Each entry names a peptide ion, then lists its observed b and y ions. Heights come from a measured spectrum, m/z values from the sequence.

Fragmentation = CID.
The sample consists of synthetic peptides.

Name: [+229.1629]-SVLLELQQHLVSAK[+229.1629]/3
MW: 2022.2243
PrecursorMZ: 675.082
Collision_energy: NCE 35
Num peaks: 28
373.752 3 y5++
376.276 64 y1
416.271 6 b2
442.282 14 y6++
447.313 23 y2
506.311 17 y7++
529.355 17 b3
534.345 74 y3
626.882 20 y9++
633.413 100 y4
639.374 87 b9++
642.439 85 b4
691.404 3 y10++
695.916 88 b10++
745.451 70 b11++
746.497 46 y5
747.946 29 y11++
771.481 36 b5
788.967 14 b12++
804.488 10 y12++
824.485 17 b13++
854.022 3 y13++
883.556 39 y6
884.565 29 b6
1011.615 10 y7
1012.624 19 b7
1139.673 10 y8
1140.683 38 b8

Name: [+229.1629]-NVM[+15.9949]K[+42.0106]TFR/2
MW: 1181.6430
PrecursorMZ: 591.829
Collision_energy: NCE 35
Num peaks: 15
175.119 29 y1
322.187 40 y2
344.213 97 b1
380.715 18 b4++
420.226 2 y6++
423.235 23 y3
431.239 63 b5++
443.282 100 b2
504.773 24 b6++
593.341 4 y4
740.376 54 y5
760.422 77 b4
839.444 60 y6
861.470 99 b5
1008.539 63 b6

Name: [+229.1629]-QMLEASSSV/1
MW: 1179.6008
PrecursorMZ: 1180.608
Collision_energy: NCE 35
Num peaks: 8
358.229 11 b1
489.269 29 b2
602.353 35 b3
731.396 100 b4
802.433 84 b5
889.465 69 b6
976.497 41 b7
1063.529 36 b8

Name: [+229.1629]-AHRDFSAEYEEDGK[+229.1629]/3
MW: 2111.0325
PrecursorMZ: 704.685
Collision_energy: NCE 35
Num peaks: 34
297.687 3 b3++
301.207 2 b1
355.201 21 b4++
376.276 7 y1
428.735 3 b5++
433.297 54 y2
438.266 4 b2
472.251 5 b6++
485.240 2 y6++
507.770 8 b7++
548.324 21 y3
549.761 7 y7++
572.291 56 b8++
594.367 2 b3
628.796 2 y9++
653.823 28 b9++
677.367 36 y4
709.394 7 b4
718.344 31 b10++
782.865 30 b11++
806.409 16 y5
837.894 4 y12++
840.379 100 b12++
856.463 1 b5
868.889 2 b13++
906.424 7 y13++
943.495 2 b6
969.473 27 y6
1014.532 2 b7
1098.515 2 y7
1143.574 5 b8
1169.552 1 y8
1306.638 2 b9
1403.653 5 y10

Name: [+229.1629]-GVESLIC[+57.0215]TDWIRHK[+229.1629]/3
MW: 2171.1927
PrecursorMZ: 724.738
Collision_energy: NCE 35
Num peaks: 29
257.171 3 y2++
287.192 5 b1
376.276 42 y1
386.260 10 b2
391.764 4 y4++
484.803 100 y5++
513.335 30 y2
515.303 19 b3
542.317 9 y6++
592.841 4 y7++
602.335 12 b4
669.436 11 y3
672.856 13 y8++
782.520 5 y4
785.940 2 y10++
828.503 17 b6
829.456 39 y11++
830.440 36 b12++
893.977 14 y12++
898.969 26 b13++
943.511 4 y13++
968.599 7 y5
988.534 4 b7
1083.626 3 y6
1089.581 3 b8
1184.674 2 y7
1204.608 45 b9
1344.704 3 y8
1503.771 2 b11

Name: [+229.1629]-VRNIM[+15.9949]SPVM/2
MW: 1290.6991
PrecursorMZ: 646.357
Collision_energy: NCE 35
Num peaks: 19
249.127 3 y2
329.239 3 b1
346.180 15 y3
356.737 4 b4++
430.255 9 b5++
433.212 12 y4
473.771 16 b6++
482.241 3 y8++
485.340 5 b2
522.297 26 b7++
571.831 100 b8++
580.247 1 y5
599.383 9 b3
693.331 1 y6
712.467 7 b4
859.502 12 b5
946.534 17 b6
963.475 7 y8
1142.655 4 b8

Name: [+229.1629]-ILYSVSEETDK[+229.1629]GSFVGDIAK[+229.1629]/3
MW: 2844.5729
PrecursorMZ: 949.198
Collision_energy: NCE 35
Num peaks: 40
343.254 9 b1
376.276 11 y1
447.313 8 y2
456.338 12 b2
560.397 40 y3
561.821 6 y9++
619.402 11 b3
675.424 4 y4
706.434 10 b4
732.445 21 y5
740.450 100 y10++
797.964 5 y11++
805.502 9 b5
831.514 11 y6
848.488 20 y12++
862.480 11 b11++
890.990 7 b12++
892.534 6 b6
913.009 22 y13++
934.506 7 b13++
977.530 5 y14++
978.582 8 y7
1008.041 16 b14++
1021.046 10 y15++
1021.577 18 b7
1057.575 27 b15++
1065.614 6 y8
1070.581 9 y16++
1086.085 4 b16++
1114.097 14 y17++
1122.636 11 y9
1143.599 43 b17++
1150.619 9 b8
1195.628 32 y18++
1200.141 13 b18++
1235.660 6 b19++
1252.170 26 y19++
1366.694 38 b10
1479.894 4 y10
1594.921 1 y11

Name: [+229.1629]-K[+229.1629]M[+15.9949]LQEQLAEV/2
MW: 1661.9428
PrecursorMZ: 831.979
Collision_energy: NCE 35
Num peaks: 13
552.828 5 b5++
559.309 1 y5
587.428 3 b1
616.857 30 b6++
673.399 52 b7++
708.918 66 b8++
734.464 1 b2
773.439 100 b9++
816.410 2 y7
847.548 2 b3
975.606 3 b4
1104.649 3 b5
1232.707 2 b6

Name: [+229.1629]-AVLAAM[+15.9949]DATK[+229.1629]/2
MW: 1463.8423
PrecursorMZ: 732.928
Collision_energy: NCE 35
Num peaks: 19
301.207 27 b1
376.276 24 y1
400.276 43 b2
476.752 1 y7++
477.323 17 y2
513.360 48 b3
548.361 100 y3
584.397 47 b4
655.434 40 b5
663.387 21 y4
802.469 7 b6
810.423 13 y5
881.460 23 y6
917.496 51 b7
952.497 26 y7
988.534 7 b8
1065.581 20 y8
1089.581 7 b9
1164.650 9 y9

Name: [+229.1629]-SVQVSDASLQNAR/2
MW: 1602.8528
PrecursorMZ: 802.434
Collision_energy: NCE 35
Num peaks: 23
317.202 11 b1
360.199 2 y3
416.271 14 b2
488.258 3 y4
544.329 33 b3
601.342 4 y5
643.398 24 b4
644.336 5 y12++
688.374 8 y6
730.430 8 b5
759.411 100 y7
845.457 80 b6
874.438 7 y8
916.494 10 b7
961.470 31 y9
1003.526 10 b8
1060.538 21 y10
1116.610 6 b9
1188.597 19 y11
1244.668 9 b10
1287.665 13 y12
1358.711 4 b11
1429.748 6 b12

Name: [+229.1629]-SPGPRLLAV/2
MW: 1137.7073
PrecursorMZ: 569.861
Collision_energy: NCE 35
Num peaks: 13
189.123 3 y2
317.202 44 b1
362.719 34 b5++
419.261 11 b6++
471.276 15 b3
475.803 31 b7++
511.321 32 b8++
668.445 5 y6
724.430 3 b5
725.467 5 y7
822.520 100 y8
950.598 2 b7
1021.636 1 b8

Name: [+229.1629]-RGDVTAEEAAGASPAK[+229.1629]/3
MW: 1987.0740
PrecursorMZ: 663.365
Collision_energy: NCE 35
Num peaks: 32
272.686 7 y3++
279.664 2 b3++
316.202 3 y4++
376.276 11 y1
415.240 1 b6++
447.313 6 y2
479.761 7 b7++
544.366 83 y3
558.320 4 b3
579.801 22 b9++
580.311 11 y10++
615.830 52 y11++
631.398 37 y4
643.831 47 b11++
679.349 55 b12++
702.435 9 y5
722.865 100 b13++
758.436 2 b5
759.456 21 y6
771.391 1 b14++
773.402 1 y14++
801.912 1 y15++
806.910 5 b15++
829.473 1 b6
830.493 9 y7
901.530 3 y8
958.516 2 b7
1030.573 1 y9
1087.558 3 b8
1158.595 2 b9
1229.632 2 b10
1230.653 1 y11

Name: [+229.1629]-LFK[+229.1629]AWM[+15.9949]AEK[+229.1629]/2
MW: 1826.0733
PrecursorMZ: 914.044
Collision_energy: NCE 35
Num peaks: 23
343.254 20 b1
376.276 92 y1
455.239 1 y5++
459.812 2 b4++
490.323 15 b2
505.318 27 y2
552.852 8 b5++
576.355 40 y3
626.370 6 b6++
661.888 5 b7++
669.386 8 y7++
723.391 14 y4
726.410 13 b8++
742.920 23 y8++
847.581 100 b3
918.618 35 b4
980.507 26 y6
1104.697 52 b5
1251.732 13 b6
1322.770 7 b7
1337.765 11 y7
1451.812 40 b8
1484.834 11 y8